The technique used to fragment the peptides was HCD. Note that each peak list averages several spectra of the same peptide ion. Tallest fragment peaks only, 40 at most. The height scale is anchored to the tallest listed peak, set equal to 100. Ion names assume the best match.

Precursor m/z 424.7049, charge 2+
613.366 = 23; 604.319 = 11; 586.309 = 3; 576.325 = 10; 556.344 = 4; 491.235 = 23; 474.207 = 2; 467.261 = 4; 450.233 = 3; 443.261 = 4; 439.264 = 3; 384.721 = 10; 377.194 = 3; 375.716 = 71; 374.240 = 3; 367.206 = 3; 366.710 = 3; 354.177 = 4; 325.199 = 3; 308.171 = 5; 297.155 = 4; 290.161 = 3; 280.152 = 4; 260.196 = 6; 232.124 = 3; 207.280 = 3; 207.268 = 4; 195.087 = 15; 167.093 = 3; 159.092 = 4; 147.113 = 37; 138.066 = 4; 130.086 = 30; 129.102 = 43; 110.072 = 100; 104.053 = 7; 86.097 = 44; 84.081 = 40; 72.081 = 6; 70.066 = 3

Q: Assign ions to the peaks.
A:
147.113,y1 +K
260.196,y2 +L
374.240,y3 +N
195.087,b2 +HG
308.171,b3 +I
129.102,y1-H2O
130.086,y1-NH3
443.261,y4-H3PO4
556.344,y5-H3PO4
613.366,y6-H3PO4
290.161,b3-H2O
377.194,b4-H3PO4
491.235,b5-H3PO4
604.319,b6-H3PO4
167.093,a2
375.716,parent-H3PO4^2+
84.081,imm. K-NH3
86.097,imm. L/I
110.072,imm. H

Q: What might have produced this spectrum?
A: HGIS[+79.9663]NLK [0.99]

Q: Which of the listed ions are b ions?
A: b2 and b3.

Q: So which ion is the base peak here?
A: The annotation at m/z 110.072 is imm. H, which stands for the immonium ion of histidine.